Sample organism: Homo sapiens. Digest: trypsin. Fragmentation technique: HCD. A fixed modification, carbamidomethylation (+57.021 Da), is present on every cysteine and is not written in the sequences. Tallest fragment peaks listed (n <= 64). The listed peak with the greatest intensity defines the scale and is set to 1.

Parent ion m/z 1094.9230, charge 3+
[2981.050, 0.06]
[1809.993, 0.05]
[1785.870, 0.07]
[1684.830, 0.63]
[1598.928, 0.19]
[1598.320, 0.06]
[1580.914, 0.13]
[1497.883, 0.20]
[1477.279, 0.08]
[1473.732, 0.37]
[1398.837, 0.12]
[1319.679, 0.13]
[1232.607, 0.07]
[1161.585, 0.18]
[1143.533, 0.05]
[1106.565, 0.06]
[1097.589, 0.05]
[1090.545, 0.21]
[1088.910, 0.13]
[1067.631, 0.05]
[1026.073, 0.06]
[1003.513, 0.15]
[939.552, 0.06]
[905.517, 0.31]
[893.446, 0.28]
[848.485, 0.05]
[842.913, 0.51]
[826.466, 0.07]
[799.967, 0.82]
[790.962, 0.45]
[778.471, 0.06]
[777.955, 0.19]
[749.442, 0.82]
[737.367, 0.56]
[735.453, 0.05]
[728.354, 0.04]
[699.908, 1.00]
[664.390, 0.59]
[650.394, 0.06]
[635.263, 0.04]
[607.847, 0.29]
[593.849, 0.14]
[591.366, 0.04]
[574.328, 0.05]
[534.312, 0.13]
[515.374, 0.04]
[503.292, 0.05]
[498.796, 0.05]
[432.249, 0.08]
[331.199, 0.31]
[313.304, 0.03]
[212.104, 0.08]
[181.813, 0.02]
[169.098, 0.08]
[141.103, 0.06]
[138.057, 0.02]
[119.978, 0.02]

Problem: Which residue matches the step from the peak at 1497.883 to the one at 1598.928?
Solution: Here the gap is 101.045, a match for threonine (T) with its residue mass of 101.048.

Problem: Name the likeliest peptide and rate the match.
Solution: APPPARVHLGAFLAVTPNPGSAASGTEAAAATPSK, very strong

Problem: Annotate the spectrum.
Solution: 699.91 b14²⁺; 799.97 b16²⁺; 749.44 b15²⁺; 1684.83 y19; 664.39 b13²⁺; 737.37 y17²⁺; 842.91 y19²⁺; 790.96 b16-H2O²⁺; 1473.73 y17; 331.20 y3; 905.52 b18²⁺; 607.85 b12²⁺; 893.45 y20²⁺; 1090.55 y12; 1497.88 b15; 1598.93 b16; 1161.59 y13; 1003.51 y11; 1319.68 b28²⁺; 1088.91 prec-H2O³⁺; 534.31 b11²⁺; 1580.91 b16-H2O; 212.10 internal-PN; 169.10 b2; 432.25 y4; 826.47 b8; 1785.87 y20; 1232.61 y14; 1026.07 b21²⁺; 939.55 b9; 141.10 a2; 503.29 y5; 574.33 y6; 1067.63 b11; 498.80 b10²⁺; 848.49 b17²⁺; 728.35 y17-H2O²⁺

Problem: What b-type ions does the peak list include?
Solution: b2, b8, b9, b10, b11, b12, b13, b14, b15, b16, b17, b18, b21 and b28.

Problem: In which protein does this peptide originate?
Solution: Tumor necrosis factor receptor superfamily member 10A (TNFRSF10A, O00220), residues 2 to 36.